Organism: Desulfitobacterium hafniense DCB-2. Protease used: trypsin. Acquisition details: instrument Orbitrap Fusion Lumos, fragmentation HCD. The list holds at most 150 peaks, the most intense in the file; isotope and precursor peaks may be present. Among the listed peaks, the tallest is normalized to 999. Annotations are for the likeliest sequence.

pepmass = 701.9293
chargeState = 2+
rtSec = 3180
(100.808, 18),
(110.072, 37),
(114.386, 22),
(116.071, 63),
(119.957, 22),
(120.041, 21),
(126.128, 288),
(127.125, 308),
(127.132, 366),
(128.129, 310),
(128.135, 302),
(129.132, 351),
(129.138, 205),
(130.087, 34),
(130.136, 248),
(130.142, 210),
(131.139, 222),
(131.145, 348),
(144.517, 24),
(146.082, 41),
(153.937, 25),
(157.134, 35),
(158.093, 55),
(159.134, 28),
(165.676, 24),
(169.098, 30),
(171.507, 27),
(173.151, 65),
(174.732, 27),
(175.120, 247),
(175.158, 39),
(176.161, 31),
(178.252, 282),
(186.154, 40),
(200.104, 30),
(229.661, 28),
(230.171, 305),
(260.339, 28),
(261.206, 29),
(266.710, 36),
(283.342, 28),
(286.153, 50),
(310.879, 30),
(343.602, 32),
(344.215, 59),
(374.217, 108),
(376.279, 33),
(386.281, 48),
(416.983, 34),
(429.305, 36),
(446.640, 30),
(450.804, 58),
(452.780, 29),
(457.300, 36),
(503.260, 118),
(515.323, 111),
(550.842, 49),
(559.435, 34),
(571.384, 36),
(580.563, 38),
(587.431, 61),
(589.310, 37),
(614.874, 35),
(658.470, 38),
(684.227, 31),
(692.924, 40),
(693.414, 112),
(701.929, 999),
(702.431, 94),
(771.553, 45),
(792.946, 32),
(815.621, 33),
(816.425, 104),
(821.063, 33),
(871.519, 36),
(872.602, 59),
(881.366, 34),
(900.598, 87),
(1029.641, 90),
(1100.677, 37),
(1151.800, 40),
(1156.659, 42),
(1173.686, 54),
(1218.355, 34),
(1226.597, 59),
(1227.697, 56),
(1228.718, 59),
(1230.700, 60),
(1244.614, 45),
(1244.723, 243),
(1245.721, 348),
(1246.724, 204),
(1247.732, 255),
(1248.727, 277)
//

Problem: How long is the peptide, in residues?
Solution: Length: 8 residues.

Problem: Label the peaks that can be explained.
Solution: 175.12 is y1, 374.22 is y3, 503.26 is y4, 816.43 is y7, 587.43 is b1, 658.47 is b2, 771.55 is b3, 900.60 is b4, 450.80 is b4²⁺, 1029.64 is b5, 515.32 is b5²⁺, 1100.68 is b6, 550.84 is b6²⁺, 614.87 is b7²⁺, 158.09 is y1-NH3, 286.15 is y2-NH3, 559.44 is a1, 872.60 is a4, 692.92 is p-H2O²⁺, 693.41 is p-NH3²⁺, 701.93 is p²⁺, 230.17 is tag ion, 126.13 is reporter ion, 127.13 is reporter ion, 127.13 is reporter ion, 128.13 is reporter ion, 128.14 is reporter ion, 129.13 is reporter ion, 129.14 is reporter ion, 130.14 is reporter ion, 130.14 is reporter ion, 131.14 is reporter ion, 131.15 is reporter ion, 702.43 is p²⁺ iso1

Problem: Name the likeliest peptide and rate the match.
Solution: [TMT6plex]-K[TMT6plex]ALEEAQR - 0.99

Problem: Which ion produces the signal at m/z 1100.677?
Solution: m/z 1100.677 is identified as b6, representing the first 6 residues (KALEEA), charge 1+.